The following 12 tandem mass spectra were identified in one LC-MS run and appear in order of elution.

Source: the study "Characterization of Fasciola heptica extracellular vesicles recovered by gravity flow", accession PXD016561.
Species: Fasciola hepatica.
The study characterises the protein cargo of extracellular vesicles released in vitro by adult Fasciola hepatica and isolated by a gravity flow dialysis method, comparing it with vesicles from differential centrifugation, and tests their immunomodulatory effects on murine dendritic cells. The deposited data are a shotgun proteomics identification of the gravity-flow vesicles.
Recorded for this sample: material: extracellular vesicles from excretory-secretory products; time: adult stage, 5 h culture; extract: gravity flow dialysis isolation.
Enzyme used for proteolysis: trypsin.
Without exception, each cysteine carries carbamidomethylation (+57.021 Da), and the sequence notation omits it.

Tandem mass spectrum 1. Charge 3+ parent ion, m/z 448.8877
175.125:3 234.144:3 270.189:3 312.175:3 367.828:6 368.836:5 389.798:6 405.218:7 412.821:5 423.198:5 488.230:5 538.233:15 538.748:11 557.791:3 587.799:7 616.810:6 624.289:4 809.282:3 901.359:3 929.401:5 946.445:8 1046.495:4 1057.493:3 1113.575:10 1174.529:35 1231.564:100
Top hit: IGVENEEENRR
Estimated confidence: strong
Elemental formula: C53H89N19O22 | Bonds covered: 4 of 10 | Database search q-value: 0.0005 | Precursor neutral mass: 1343.641 Da | Residues the ladder does not order: N5-R11
Ion assignments:
175.125 3 ?
234.144 3 ?
270.189 3 ?
312.175 3 ?
367.828 6 ?
368.836 5 ?
389.798 6 ?
405.218 7 ?
412.821 5 ?
423.198 5 ?
488.230 5 ?
538.233 15 y8^2
538.748 11 ?
557.791 3 ?
587.799 7 ?
616.810 6 ?
624.289 4 b6-H2O
809.282 3 ?
901.359 3 ?
929.401 5 y7-NH3
946.445 8 y7
1046.495 4 ?
1057.493 3 ?
1113.575 10 ?
1174.529 35 y9
1231.564 100 y10

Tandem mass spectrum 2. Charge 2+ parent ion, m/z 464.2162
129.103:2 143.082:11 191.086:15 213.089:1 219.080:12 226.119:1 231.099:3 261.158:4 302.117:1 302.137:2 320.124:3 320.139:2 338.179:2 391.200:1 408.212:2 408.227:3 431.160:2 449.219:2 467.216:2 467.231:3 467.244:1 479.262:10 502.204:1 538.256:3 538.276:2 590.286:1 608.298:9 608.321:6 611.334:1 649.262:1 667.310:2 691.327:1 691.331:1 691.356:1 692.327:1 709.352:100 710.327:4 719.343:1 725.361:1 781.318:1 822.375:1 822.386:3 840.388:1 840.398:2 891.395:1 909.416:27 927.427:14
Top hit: SMTEAFNK
Estimated confidence: very strong
Elemental formula: C39H62N10O14S | Bonds covered: 7 of 7 | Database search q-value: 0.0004 | Precursor neutral mass: 926.418 Da | Residues the ladder does not order: none
Ion assignments:
129.103 2 y1-H2O
143.082 11 ?
191.086 15 a2
213.089 1 ?
219.080 12 b2
226.119 1 ?
231.099 3 int TE
261.158 4 y2
302.117 1 b3-H2O
302.137 2 int TEA
320.124 3 b3
320.139 2 ?
338.179 2 ?
391.200 1 y3-NH3
408.212 2 ?
408.227 3 y3
431.160 2 b4-H2O
449.219 2 ?
467.216 2 ?
467.231 3 ?
467.244 1 ?
479.262 10 y4
502.204 1 b5-H2O
538.256 3 ?
538.276 2 ?
590.286 1 y5-H2O
608.298 9 y5
608.321 6 ?
611.334 1 ?
649.262 1 b6-H2O
667.310 2 ?
691.327 1 ?
691.331 1 y6-H2O
691.356 1 ?
692.327 1 y6-NH3
709.352 100 y6
710.327 4 ?
719.343 1 ?
725.361 1 ?
781.318 1 b7
822.375 1 ?
822.386 3 y7-H2O
840.388 1 y7
840.398 2 ?
891.395 1 ?
909.416 27 ?
927.427 14 parent

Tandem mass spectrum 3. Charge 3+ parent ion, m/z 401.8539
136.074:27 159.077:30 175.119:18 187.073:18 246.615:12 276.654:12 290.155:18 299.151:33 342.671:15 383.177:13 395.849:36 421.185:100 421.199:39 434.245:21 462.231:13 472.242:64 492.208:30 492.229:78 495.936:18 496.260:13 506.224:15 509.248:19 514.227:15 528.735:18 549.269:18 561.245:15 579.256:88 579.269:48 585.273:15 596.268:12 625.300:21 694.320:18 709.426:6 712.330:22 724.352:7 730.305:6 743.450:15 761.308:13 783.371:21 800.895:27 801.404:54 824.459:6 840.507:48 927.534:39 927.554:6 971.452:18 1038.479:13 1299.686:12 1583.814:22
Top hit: FKDAYSAMDR
Estimated confidence: very strong
Elemental formula: C52H78N14O17S | Bonds covered: 6 of 9 | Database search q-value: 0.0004 | Precursor neutral mass: 1202.540 Da | Residues the ladder does not order: K2-A4, M8-D9
Ion assignments:
136.074 27 imm(Y)
159.077 30 int SA
175.119 18 y1
187.073 18 int DA
246.615 12 y4^2
276.654 12 ?
290.155 18 ?
299.151 33 ?
342.671 15 ?
383.177 13 b7-H2O^2
395.849 36 parent-H2O^3
421.185 100 y3
421.199 39 ?
434.245 21 ?
462.231 13 b4
472.242 64 ?
492.208 30 ?
492.229 78 y4
495.936 18 ?
496.260 13 ?
506.224 15 b9-H2O^2
509.248 19 ?
514.227 15 ?
528.735 18 y9^2
549.269 18 ?
561.245 15 y5-H2O
579.256 88 y5
579.269 48 ?
585.273 15 ?
596.268 12 ?
625.300 21 b5
694.320 18 b6-H2O
709.426 6 ?
712.330 22 b6
724.352 7 ?
730.305 6 ?
743.450 15 ?
761.308 13 ?
783.371 21 b7
800.895 27 ?
801.404 54 ?
824.459 6 ?
840.507 48 ?
927.534 39 ?
927.554 6 ?
971.452 18 ?
1038.479 13 y9-H2O
1299.686 12 ?
1583.814 22 ?

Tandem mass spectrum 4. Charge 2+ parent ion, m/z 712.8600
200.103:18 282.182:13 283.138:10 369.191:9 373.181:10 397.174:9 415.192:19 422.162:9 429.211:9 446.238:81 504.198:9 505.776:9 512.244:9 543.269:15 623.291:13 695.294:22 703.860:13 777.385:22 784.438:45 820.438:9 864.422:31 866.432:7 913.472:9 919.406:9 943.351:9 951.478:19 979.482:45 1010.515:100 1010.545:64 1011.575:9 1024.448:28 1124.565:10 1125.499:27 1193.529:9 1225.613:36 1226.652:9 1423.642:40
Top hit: AQTNPEAPGIPSSR
Estimated confidence: strong
Elemental formula: C59H97N19O22 | Bonds covered: 6 of 13 | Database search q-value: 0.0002 | Precursor neutral mass: 1423.705 Da | Residues the ladder does not order: A1-Q2, A7-I10, P11-R14
Ion assignments:
200.103 18 b2
282.182 13 ?
283.138 10 b3-H2O
369.191 9 ?
373.181 10 ?
397.174 9 ?
415.192 19 b4
422.162 9 ?
429.211 9 y4-NH3
446.238 81 y4
504.198 9 ?
505.776 9 ?
512.244 9 b5
543.269 15 ?
623.291 13 ?
695.294 22 b7-NH3
703.860 13 parent-H2O^2
777.385 22 ?
784.438 45 y8
820.438 9 ?
864.422 31 ?
866.432 7 ?
913.472 9 y9
919.406 9 ?
943.351 9 ?
951.478 19 ?
979.482 45 b10
1010.515 100 y10
1010.545 64 ?
1011.575 9 ?
1024.448 28 ?
1124.565 10 y11
1125.499 27 ?
1193.529 9 ?
1225.613 36 y12
1226.652 9 ?
1423.642 40 ?

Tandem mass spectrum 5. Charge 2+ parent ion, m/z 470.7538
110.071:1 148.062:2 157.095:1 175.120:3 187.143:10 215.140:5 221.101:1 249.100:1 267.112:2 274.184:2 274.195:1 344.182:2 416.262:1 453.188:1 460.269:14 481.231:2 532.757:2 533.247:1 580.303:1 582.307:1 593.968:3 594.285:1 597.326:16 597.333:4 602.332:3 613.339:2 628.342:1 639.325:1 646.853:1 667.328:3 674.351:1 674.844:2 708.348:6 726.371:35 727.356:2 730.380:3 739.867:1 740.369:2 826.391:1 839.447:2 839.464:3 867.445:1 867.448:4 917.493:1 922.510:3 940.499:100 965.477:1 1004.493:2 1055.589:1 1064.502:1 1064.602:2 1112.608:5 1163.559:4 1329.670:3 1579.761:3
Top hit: TLEHWVR
Estimated confidence: very strong
Elemental formula: C43H65N13O11 | Bonds covered: 6 of 6 | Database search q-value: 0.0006 | Precursor neutral mass: 939.493 Da | Residues the ladder does not order: none
Ion assignments:
110.071 1 imm(H)
148.062 2 ?
157.095 1 ?
175.120 3 y1
187.143 10 a2
215.140 5 b2
221.101 1 ?
249.100 1 ?
267.112 2 ?
274.184 2 y2
274.195 1 ?
344.182 2 b3
416.262 1 ?
453.188 1 int EHW
460.269 14 y3
481.231 2 ?
532.757 2 ?
533.247 1 ?
580.303 1 y4-NH3
582.307 1 ?
593.968 3 ?
594.285 1 ?
597.326 16 y4
597.333 4 ?
602.332 3 ?
613.339 2 ?
628.342 1 ?
639.325 1 a5
646.853 1 ?
667.328 3 b5
674.351 1 ?
674.844 2 ?
708.348 6 y5-H2O
726.371 35 y5
727.356 2 ?
730.380 3 ?
739.867 1 ?
740.369 2 ?
826.391 1 ?
839.447 2 y6
839.464 3 ?
867.445 1 ?
867.448 4 ?
917.493 1 ?
922.510 3 ?
940.499 100 parent
965.477 1 ?
1004.493 2 ?
1055.589 1 ?
1064.502 1 ?
1064.602 2 ?
1112.608 5 ?
1163.559 4 ?
1329.670 3 ?
1579.761 3 ?

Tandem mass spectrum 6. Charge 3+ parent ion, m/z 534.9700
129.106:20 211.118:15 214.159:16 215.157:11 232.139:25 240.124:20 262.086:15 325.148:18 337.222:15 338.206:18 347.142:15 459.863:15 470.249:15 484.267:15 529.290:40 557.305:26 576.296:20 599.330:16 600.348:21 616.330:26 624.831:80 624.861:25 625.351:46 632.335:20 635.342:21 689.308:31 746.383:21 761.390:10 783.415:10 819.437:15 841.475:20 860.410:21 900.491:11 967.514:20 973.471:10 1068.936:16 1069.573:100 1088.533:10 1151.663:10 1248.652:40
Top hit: QLLPPSPGQKPIDGR
Estimated confidence: strong
Elemental formula: C71H119N21O21 | Bonds covered: 5 of 14 | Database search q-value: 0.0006 | Precursor neutral mass: 1601.888 Da | Residues the ladder does not order: Q1-L3, P5-S6, P7-K10, P11-D13, G14-R15
Ion assignments:
129.106 20 ?
211.118 15 ?
214.159 16 a2
215.157 11 ?
232.139 25 y2
240.124 20 ?
262.086 15 ?
325.148 18 ?
337.222 15 b3-H2O
338.206 18 b3-NH3
347.142 15 ?
459.863 15 ?
470.249 15 ?
484.267 15 y9^2
529.290 40 parent-NH3^3
557.305 26 y5
576.296 20 y11^2
599.330 16 ?
600.348 21 ?
616.330 26 y12-NH3^2
624.831 80 y12^2
624.861 25 ?
625.351 46 ?
632.335 20 ?
635.342 21 ?
689.308 31 ?
746.383 21 ?
761.390 10 ?
783.415 10 ?
819.437 15 ?
841.475 20 ?
860.410 21 ?
900.491 11 b9-H2O
967.514 20 y9
973.471 10 ?
1068.936 16 ?
1069.573 100 ?
1088.533 10 ?
1151.663 10 ?
1248.652 40 y12

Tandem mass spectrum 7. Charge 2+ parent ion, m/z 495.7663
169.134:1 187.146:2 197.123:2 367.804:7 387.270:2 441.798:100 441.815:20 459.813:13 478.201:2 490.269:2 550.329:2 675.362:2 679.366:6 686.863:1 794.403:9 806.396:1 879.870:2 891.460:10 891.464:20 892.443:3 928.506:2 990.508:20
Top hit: VPDEYVLR
Estimated confidence: strong
Elemental formula: C45H71N11O14 | Bonds covered: 5 of 7 | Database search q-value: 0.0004 | Precursor neutral mass: 989.518 Da | Residues the ladder does not order: V6-R8
Ion assignments:
169.134 1 a2
187.146 2 ?
197.123 2 ?
367.804 7 ?
387.270 2 y3
441.798 100 ?
441.815 20 ?
459.813 13 ?
478.201 2 ?
490.269 2 ?
550.329 2 y4
675.362 2 ?
679.366 6 y5
686.863 1 ?
794.403 9 y6
806.396 1 ?
879.870 2 ?
891.460 10 y7
891.464 20 ?
892.443 3 ?
928.506 2 ?
990.508 20 ?

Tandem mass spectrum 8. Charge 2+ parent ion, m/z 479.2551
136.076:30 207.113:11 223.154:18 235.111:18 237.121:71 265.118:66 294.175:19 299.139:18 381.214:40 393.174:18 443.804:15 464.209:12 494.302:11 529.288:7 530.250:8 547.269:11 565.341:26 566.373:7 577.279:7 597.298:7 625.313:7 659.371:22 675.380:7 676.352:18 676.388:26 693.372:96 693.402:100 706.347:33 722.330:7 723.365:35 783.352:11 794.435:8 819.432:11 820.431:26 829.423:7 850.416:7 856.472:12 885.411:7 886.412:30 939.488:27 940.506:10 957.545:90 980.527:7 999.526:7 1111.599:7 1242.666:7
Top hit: TYQALSFK
Estimated confidence: very strong
Elemental formula: C45H68N10O13 | Bonds covered: 5 of 7 | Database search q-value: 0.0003 | Precursor neutral mass: 956.496 Da | Residues the ladder does not order: S6-K8
Ion assignments:
136.076 30 imm(Y)
207.113 11 ?
223.154 18 ?
235.111 18 ?
237.121 71 a2
265.118 66 b2
294.175 19 ?
299.139 18 ?
381.214 40 y3
393.174 18 b3
443.804 15 ?
464.209 12 b4
494.302 11 y4
529.288 7 ?
530.250 8 ?
547.269 11 ?
565.341 26 y5
566.373 7 ?
577.279 7 ?
597.298 7 ?
625.313 7 ?
659.371 22 ?
675.380 7 y6-H2O
676.352 18 ?
676.388 26 ?
693.372 96 ?
693.402 100 y6
706.347 33 ?
722.330 7 ?
723.365 35 ?
783.352 11 ?
794.435 8 ?
819.432 11 ?
820.431 26 ?
829.423 7 ?
850.416 7 ?
856.472 12 y7
885.411 7 ?
886.412 30 ?
939.488 27 ?
940.506 10 ?
957.545 90 ?
980.527 7 ?
999.526 7 ?
1111.599 7 ?
1242.666 7 ?

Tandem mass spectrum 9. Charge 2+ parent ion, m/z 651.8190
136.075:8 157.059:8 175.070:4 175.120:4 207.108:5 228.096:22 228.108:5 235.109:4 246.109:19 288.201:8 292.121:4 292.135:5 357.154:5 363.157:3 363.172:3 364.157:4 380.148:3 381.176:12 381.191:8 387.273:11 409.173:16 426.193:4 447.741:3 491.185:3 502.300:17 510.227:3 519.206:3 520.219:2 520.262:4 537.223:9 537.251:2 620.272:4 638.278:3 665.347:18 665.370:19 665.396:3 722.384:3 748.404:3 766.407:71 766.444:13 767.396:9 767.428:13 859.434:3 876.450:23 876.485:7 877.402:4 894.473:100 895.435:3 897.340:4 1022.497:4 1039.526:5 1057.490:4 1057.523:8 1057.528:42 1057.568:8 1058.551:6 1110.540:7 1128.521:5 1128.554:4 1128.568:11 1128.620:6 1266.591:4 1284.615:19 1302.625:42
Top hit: SSAYQTYDVLR
Estimated confidence: very strong
Elemental formula: C57H87N15O20 | Bonds covered: 9 of 10 | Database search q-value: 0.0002 | Precursor neutral mass: 1301.623 Da | Residues the ladder does not order: none
Ion assignments:
136.075 8 imm(Y)
157.059 8 b2-H2O
175.070 4 b2
175.120 4 y1
207.108 5 ?
228.096 22 b3-H2O
228.108 5 ?
235.109 4 int AY
246.109 19 b3
288.201 8 y2
292.121 4 ?
292.135 5 ?
357.154 5 ?
363.157 3 ?
363.172 3 ?
364.157 4 ?
380.148 3 int TYD
381.176 12 a4
381.191 8 ?
387.273 11 y3
409.173 16 b4
426.193 4 ?
447.741 3 y7^2
491.185 3 ?
502.300 17 y4
510.227 3 ?
519.206 3 ?
520.219 2 ?
520.262 4 y8-H2O^2
537.223 9 b5
537.251 2 ?
620.272 4 b6-H2O
638.278 3 b6
665.347 18 ?
665.370 19 y5
665.396 3 ?
722.384 3 ?
748.404 3 y6-H2O
766.407 71 y6
766.444 13 ?
767.396 9 ?
767.428 13 ?
859.434 3 ?
876.450 23 y7-H2O
876.485 7 ?
877.402 4 ?
894.473 100 y7
895.435 3 ?
897.340 4 ?
1022.497 4 ?
1039.526 5 y8-H2O
1057.490 4 ?
1057.523 8 ?
1057.528 42 y8
1057.568 8 ?
1058.551 6 ?
1110.540 7 y9-H2O
1128.521 5 b10
1128.554 4 ?
1128.568 11 y9
1128.620 6 ?
1266.591 4 ?
1284.615 19 ?
1302.625 42 ?

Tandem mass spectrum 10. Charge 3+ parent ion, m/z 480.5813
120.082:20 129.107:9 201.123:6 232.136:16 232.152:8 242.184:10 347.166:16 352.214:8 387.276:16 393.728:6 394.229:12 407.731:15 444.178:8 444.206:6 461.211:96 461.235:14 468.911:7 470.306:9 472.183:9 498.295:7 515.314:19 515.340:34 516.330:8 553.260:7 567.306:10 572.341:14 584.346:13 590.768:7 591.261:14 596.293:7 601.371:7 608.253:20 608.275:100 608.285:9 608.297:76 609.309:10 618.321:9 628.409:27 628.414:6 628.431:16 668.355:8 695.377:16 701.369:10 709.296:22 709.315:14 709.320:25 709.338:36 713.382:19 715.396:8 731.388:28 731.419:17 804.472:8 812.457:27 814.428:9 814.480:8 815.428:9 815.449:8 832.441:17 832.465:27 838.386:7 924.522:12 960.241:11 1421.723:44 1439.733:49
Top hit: LKVENFTFNDGR
Estimated confidence: very strong
Elemental formula: C64H98N18O20 | Bonds covered: 8 of 11 | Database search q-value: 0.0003 | Precursor neutral mass: 1438.722 Da | Residues the ladder does not order: L1-K2, V3-E4, G11-R12
Ion assignments:
120.082 20 imm(F)
129.107 9 ?
201.123 6 ?
232.136 16 y2
232.152 8 ?
242.184 10 b2
347.166 16 y3
352.214 8 ?
387.276 16 ?
393.728 6 ?
394.229 12 ?
407.731 15 b7-H2O^2
444.178 8 y4-NH3
444.206 6 ?
461.211 96 y4
461.235 14 ?
468.911 7 ?
470.306 9 b4
472.183 9 ?
498.295 7 ?
515.314 19 ?
515.340 34 ?
516.330 8 ?
553.260 7 ?
567.306 10 b5-NH3
572.341 14 ?
584.346 13 b5
590.768 7 y10-H2O^2
591.261 14 y5-NH3
596.293 7 b10-NH3^2
601.371 7 ?
608.253 20 ?
608.275 100 y5
608.285 9 ?
608.297 76 ?
609.309 10 ?
618.321 9 ?
628.409 27 ?
628.414 6 ?
628.431 16 ?
668.355 8 ?
695.377 16 ?
701.369 10 ?
709.296 22 ?
709.315 14 ?
709.320 25 y6
709.338 36 ?
713.382 19 ?
715.396 8 ?
731.388 28 ?
731.419 17 b6
804.472 8 ?
812.457 27 ?
814.428 9 ?
814.480 8 ?
815.428 9 b7-NH3
815.449 8 ?
832.441 17 ?
832.465 27 b7
838.386 7 y7-H2O
924.522 12 ?
960.241 11 ?
1421.723 44 ?
1439.733 49 parent

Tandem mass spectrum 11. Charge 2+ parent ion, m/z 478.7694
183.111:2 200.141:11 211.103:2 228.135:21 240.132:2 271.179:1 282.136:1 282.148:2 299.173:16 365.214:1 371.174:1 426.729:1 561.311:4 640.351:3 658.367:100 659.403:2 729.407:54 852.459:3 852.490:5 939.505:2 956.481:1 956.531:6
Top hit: NLAPSWIR
Estimated confidence: strong
Elemental formula: C44H69N13O11 | Bonds covered: 3 of 7 | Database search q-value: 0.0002 | Precursor neutral mass: 955.524 Da | Residues the ladder does not order: N1-L2, S5-R8
Ion assignments:
183.111 2 ?
200.141 11 a2
211.103 2 ?
228.135 21 b2
240.132 2 ?
271.179 1 a3
282.136 1 ?
282.148 2 b3-NH3
299.173 16 b3
365.214 1 ?
371.174 1 int PSW
426.729 1 ?
561.311 4 y4
640.351 3 y5-H2O
658.367 100 y5
659.403 2 ?
729.407 54 y6
852.459 3 ?
852.490 5 ?
939.505 2 ?
956.481 1 ?
956.531 6 parent

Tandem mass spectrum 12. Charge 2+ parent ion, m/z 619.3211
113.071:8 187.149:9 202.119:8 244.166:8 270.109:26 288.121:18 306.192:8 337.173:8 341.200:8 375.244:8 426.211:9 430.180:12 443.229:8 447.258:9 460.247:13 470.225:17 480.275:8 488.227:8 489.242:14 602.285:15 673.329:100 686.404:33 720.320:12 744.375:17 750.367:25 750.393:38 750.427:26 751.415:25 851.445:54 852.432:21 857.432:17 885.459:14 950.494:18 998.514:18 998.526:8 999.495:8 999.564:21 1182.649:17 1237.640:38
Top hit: GTEVTPAM[+15.9949]FLR
Estimated confidence: strong
Elemental formula: C54H88N14O17S | Bonds covered: 3 of 10 | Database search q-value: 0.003 | Precursor neutral mass: 1236.628 Da | Residues the ladder does not order: G1-E3, P6-R11
Ion assignments:
113.071 8 ?
187.149 9 ?
202.119 8 ?
244.166 8 ?
270.109 26 b3-H2O
288.121 18 b3
306.192 8 ?
337.173 8 ?
341.200 8 ?
375.244 8 ?
426.211 9 ?
430.180 12 ?
443.229 8 ?
447.258 9 ?
460.247 13 ?
470.225 17 b5-H2O
480.275 8 ?
488.227 8 b5
489.242 14 ?
602.285 15 ?
673.329 100 ?
686.404 33 ?
720.320 12 ?
744.375 17 ?
750.367 25 ?
750.393 38 y6
750.427 26 ?
751.415 25 ?
851.445 54 y7
852.432 21 ?
857.432 17 ?
885.459 14 ?
950.494 18 y8
998.514 18 ?
998.526 8 ?
999.495 8 ?
999.564 21 ?
1182.649 17 ?
1237.640 38 ?